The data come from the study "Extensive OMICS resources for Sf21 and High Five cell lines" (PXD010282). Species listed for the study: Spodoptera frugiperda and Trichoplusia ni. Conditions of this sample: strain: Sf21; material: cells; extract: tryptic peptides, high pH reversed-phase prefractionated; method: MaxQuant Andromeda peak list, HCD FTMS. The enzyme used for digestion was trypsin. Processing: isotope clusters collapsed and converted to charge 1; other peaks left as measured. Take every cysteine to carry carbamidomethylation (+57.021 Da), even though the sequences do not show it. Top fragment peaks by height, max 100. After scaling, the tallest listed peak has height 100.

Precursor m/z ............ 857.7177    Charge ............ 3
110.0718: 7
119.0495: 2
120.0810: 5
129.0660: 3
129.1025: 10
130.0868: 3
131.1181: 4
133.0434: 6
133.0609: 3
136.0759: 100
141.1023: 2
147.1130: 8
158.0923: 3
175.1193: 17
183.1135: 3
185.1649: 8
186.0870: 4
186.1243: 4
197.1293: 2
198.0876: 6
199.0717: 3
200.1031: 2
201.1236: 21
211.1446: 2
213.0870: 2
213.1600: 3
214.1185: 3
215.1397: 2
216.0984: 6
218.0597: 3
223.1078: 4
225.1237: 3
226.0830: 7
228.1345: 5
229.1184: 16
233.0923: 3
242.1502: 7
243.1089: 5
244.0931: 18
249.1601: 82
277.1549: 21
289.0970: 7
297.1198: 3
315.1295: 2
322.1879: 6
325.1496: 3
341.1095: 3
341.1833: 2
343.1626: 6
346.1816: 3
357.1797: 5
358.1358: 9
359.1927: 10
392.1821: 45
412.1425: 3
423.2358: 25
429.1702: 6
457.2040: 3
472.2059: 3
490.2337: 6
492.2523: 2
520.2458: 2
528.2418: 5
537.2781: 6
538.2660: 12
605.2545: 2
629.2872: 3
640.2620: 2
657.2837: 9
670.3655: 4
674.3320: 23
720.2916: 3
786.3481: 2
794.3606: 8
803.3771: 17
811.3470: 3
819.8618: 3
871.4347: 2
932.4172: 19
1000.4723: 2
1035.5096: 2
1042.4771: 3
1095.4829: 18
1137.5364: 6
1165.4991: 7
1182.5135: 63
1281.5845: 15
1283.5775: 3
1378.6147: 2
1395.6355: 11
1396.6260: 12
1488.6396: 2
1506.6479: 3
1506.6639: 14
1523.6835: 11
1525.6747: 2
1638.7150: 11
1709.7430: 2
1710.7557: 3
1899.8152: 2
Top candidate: YIDLNENAN(deam)QNVSYEEHNTFR
Confidence in the match: fairly high, 95%
Molecular formula: C110H159N31O41
Mass error: +0.1 ppm
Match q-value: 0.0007
Measured neutral mass: 2570.131 Da
Order not shown by the fragments: Y1-I2, L4-N7
Assigned peaks:
| m/z | ion |
|---|---|
| 110.07 | imm. H |
| 120.08 | imm. F |
| 136.08 | imm. Y |
| 158.09 | y1-NH3 |
| 175.12 | y1 |
| 186.09 | int NA |
| 186.12 | int NV-CO |
| 198.09 | int NT-H2O |
| 201.12 | int ID-CO |
| 214.12 | int NV |
| 216.10 | int NT |
| 226.08 | int NE-H2O |
| 228.13 | int LN |
| 229.12 | int ID |
| 243.11 | int QN |
| 244.09 | int NE |
| 249.16 | a2 |
| 277.15 | b2 |
| 297.12 | int ENA-H2O |
| 315.13 | int ENA |
| 322.19 | y2 |
| 343.16 | int DLN |
| 357.18 | int LNE |
| 358.14 | int NEN |
| 392.18 | b3 |
| 423.24 | y3 |
| 429.17 | int NENA |
| 457.20 | int N(deam)QNV |
| 472.21 | int DLNE |
| 520.25 | y4-NH3 |
| 537.28 | y4 |
| 674.33 | y5 |
| 786.35 | y6-NH3 |
| 803.38 | y6 |
| 811.35 | y13-NH3^2 |
| 819.86 | y13^2 |
| 932.42 | y7 |
| 1095.48 | y8 |
| 1165.50 | y9-NH3 |
| 1182.51 | y9 |
| 1281.58 | y10 |
| 1378.61 | y11-NH3 |
| 1395.64 | y11 |
| 1506.66 | y12-NH3 |
| 1523.68 | y12 |
| 1638.72 | y13 |
| 1709.74 | y14 |
| 1710.76 | y14 isotope |